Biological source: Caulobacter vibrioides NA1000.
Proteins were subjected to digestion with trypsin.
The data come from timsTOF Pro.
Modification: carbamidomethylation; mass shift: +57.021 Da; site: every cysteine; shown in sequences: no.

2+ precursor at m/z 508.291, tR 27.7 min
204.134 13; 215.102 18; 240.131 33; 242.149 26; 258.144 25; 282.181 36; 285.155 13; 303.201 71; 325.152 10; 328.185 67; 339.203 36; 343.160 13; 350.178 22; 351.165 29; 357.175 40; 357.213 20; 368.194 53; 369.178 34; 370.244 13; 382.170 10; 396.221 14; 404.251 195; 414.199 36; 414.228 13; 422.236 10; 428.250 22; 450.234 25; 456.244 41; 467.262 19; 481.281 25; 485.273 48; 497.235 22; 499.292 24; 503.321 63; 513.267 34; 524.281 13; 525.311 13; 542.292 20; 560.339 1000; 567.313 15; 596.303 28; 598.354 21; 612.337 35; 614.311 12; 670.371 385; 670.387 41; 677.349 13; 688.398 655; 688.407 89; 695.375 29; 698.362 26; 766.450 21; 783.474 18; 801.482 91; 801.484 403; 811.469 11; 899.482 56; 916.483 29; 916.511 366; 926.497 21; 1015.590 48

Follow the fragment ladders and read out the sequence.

The precursor is at m/z 508.291, its charge is 2+, and its neutral mass is 1014.567 Da.

y ladder (C-terminus first), start = water + proton (19.018):
y2 204.134: +185.116 = possibly G + K
y3 303.201: +99.067 = V
y4 404.251: +101.050 = T
y5 503.321: +99.070 = V
y6 560.339: +57.018 = G
y7 688.398: +128.059 = Q
y8 801.482: +113.084 = L/I
y9 916.511: +115.029 = D
MH+ - last y ion: 99.06 = V

b series, read from the N-terminus, starting from a proton (1.007):
b2 215.102: +214.095 = possibly D + V
b3 328.185: +113.083 = L/I
b4 456.244: +128.059 = Q
b5 513.267: +57.023 = G
b6 612.337: +99.070 = V

These singly charged ions give only part of the sequence: VDLQGVTV<185.116>. Each L may be isoleucine.

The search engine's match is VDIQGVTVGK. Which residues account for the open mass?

The gap of 185.116 is GK, calculated 185.116.
The peptide's calculated mass is 1014.571 Da.

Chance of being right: 0.99
Identified fragments: 560.339 is y6; 688.398 is y7; 916.511 is y9; 404.251 is y4; 801.482 is y8; 303.201 is y3; 328.185 is b3; 503.321 is y5; 899.482 is y9-NH3; 485.273 is a5; 456.244 is b4; 670.387 is y7-H2O; 357.175 is internal DIQ; 414.199 is internal DIQG; 612.337 is b6; 513.267 is b5; 695.375 is b7-H2O; 242.149 is internal IQ; 258.144 is internal GVT; 499.292 is precursor-H2O^2+; 428.250 is a4; 357.213 is internal GVTV; 783.474 is y8-H2O; 215.102 is b2; 285.155 is internal QGV; 204.134 is y2